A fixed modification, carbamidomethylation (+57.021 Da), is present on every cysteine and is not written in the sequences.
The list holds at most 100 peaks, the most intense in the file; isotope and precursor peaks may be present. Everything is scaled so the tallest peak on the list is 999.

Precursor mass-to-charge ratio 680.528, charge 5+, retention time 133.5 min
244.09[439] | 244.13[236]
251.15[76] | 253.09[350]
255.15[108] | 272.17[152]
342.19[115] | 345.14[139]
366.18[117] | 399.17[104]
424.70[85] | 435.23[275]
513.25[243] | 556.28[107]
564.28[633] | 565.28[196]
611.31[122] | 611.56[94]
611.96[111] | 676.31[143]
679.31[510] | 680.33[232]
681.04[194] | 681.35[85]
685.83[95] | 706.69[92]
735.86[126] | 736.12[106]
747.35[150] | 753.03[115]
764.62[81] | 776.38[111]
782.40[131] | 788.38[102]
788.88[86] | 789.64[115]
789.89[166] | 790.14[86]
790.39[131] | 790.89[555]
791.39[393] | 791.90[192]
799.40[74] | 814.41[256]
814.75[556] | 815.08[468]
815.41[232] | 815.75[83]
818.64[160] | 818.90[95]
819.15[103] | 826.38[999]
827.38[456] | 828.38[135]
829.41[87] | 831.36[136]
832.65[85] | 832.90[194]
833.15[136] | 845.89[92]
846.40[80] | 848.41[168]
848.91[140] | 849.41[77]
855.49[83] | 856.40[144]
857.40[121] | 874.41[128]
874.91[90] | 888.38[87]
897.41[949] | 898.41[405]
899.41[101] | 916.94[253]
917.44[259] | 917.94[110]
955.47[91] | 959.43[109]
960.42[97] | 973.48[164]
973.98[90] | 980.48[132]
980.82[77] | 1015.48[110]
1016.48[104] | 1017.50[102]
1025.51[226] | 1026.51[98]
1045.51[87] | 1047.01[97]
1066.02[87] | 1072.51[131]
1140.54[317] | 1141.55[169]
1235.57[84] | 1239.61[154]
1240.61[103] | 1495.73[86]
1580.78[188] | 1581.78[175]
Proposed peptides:
- AGDTDSRQQLAYFLHDPLMVDKAFDEYPR [99%]
Share of listed intensity explained: 59%
Bond coverage: 19 of 28
Protein: 50s ribosomal protein L17, putative (LtaPh_1601600, A0A640KIQ7)
Protein's organism: Leishmania tarentolae
Precursor neutral mass: 3397.604 Da
Residues the ladder does not order: A1-D3, S6-Q8, Q9-L10, A11-Y12, P17-L18, F24-D25, P28-R29
Assignments: 272.17 (y2 +PR) | 435.23 (y3 +Y) | 564.28 (y4 +E) | 826.38 (y6 +FD) | 897.41 (y7 +A) | 1025.51 (y8 +K) | 513.25 (y8²⁺) | 1140.54 (y9 +D) | 1239.61 (y10 +V) | 685.83 (y11²⁺ +M) | 1580.78 (y13 +PL) | 790.89 (y13²⁺) | 848.41 (y14²⁺ +D) | 916.94 (y15²⁺ +H) | 973.48 (y16²⁺ +L) | 1047.01 (y17²⁺ +F) | 776.38 (y19³⁺ +AY) | 980.48 (y24³⁺) | 244.09 (b3 +AGD) | 345.14 (b4 +T) | 831.36 (b8) | 1072.51 (b10 +QL) | 255.15 (y2-NH3) | 244.13 (internal-DK) | 251.15 (internal-LH) | 253.09 (internal-HD) | 342.19 (internal-PLM) | 366.18 (internal-LHD) | 556.28 (internal-PLMVD) | 565.28 (y4 13C) | 791.39 (y13²⁺ 13C) | 791.90 (y13²⁺ 13C2) | 827.38 (y6 13C) | 828.38 (y6 13C2) | 848.91 (y14²⁺ 13C) | 849.41 (y14²⁺ 13C2) | 898.41 (y7 13C) | 899.41 (y7 13C2) | 917.44 (y15²⁺ 13C) | 917.94 (y15²⁺ 13C2) | 973.98 (y16²⁺ 13C) | 980.82 (y24³⁺ 13C) | 1026.51 (y8 13C) | 1141.55 (y9 13C) | 1240.61 (y10 13C) | 1581.78 (y13 13C)

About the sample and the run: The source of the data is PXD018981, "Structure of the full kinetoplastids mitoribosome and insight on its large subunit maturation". The study covers Leishmania tarentolae and Trypanosoma cruzi cruzi. For digestion, trypsin was used. Fragmentation was carried out by HCD, with Q Exactive as the instrument.